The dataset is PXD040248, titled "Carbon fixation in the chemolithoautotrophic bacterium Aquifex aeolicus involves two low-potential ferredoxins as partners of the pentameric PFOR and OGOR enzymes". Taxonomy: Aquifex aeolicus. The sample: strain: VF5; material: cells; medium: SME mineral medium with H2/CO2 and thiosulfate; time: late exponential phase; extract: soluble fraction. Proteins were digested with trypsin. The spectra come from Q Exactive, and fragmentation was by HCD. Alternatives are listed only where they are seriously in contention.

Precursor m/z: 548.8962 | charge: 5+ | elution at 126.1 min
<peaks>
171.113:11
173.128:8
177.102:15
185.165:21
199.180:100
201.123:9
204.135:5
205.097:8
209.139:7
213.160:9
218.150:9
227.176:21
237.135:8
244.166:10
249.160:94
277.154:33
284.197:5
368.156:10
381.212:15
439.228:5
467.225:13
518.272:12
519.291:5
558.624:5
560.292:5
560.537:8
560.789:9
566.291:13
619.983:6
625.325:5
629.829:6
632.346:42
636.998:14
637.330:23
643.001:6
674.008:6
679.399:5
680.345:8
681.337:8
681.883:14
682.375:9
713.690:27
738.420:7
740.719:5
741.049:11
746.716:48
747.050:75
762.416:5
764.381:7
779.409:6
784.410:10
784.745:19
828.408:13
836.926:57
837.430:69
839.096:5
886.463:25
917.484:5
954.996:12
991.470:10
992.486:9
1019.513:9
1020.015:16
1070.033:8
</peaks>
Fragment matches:
  199.180 a(2)
  201.123 y(2)-NH3
  218.150 y(2)
  227.176 b(2)
  368.156 internal TEH
  381.212 y(3)
  467.225 internal VTEH
  518.272 y(4)
  636.998 y(15)+++
  637.330 y(15)+++ M+1
  681.337 y(5)
  713.690 y(17)+++
  746.716 y(18)+++
  747.050 y(18)+++ M+1
  784.410 y(19)+++
  784.745 y(19)+++ M+1
  828.408 y(6)
  836.926 y(13)++
  837.430 y(13)++ M+1
  886.463 y(14)++
  954.996 y(15)++
  991.470 y(7)
  1019.513 y(16)++
  1020.015 y(16)++ M+1
  1070.033 y(17)++
Peptide candidates: {"LIYIVTEHVPIRDTVYFYHYAK": 0.99}
Mods: none; Formula: C133H194N30O33; Monoisotopic mass: 2739.4425 Da; Cleavages seen: 14 of 21; Protein's organism: Aquifex aeolicus; Observed mass: 2739.445 Da